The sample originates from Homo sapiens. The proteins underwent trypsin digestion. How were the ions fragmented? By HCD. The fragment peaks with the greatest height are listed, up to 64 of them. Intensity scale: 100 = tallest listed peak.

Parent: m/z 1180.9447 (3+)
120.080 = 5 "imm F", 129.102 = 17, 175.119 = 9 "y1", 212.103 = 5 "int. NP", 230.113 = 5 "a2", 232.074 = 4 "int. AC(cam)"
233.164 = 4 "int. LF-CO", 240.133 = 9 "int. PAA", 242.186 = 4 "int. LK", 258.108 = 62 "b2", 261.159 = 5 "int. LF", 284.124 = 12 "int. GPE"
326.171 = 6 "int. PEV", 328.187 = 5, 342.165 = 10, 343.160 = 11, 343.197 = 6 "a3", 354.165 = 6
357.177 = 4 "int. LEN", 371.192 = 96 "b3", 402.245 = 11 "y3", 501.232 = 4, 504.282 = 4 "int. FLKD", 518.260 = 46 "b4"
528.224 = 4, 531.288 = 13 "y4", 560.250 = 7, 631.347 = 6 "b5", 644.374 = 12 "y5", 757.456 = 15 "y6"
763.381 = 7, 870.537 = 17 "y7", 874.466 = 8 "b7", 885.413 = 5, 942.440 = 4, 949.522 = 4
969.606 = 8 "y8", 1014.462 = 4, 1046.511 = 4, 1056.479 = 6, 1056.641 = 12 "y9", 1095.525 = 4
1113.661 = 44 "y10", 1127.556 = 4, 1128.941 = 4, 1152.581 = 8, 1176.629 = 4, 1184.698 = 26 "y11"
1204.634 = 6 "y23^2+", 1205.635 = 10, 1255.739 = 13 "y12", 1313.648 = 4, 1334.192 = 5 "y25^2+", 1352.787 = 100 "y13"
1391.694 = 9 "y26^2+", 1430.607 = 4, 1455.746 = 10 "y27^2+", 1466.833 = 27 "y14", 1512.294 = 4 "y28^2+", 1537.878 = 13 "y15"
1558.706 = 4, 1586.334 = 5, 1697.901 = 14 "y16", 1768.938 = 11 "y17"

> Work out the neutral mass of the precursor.
It comes to 3539.812 Da, via (m/z − 1.00728) × 3.

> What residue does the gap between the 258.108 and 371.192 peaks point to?
Difference 113.084, in line with leucine or isoleucine (L/I) (residue mass 113.084).

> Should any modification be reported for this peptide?
Yes. The peptide carries the following: carbamylation on the N-terminus, carbamidomethylation on C8 and carbamidomethylation on C17.

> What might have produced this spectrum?
- (carb)-DVLFLKDC(cam)VGPEVEKAC(cam)ANPAAGSVILLENLR [99%]

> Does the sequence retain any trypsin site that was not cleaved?
Yes, 2: after K6 and K15.

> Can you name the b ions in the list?
b2, b3, b4, b5 and b7.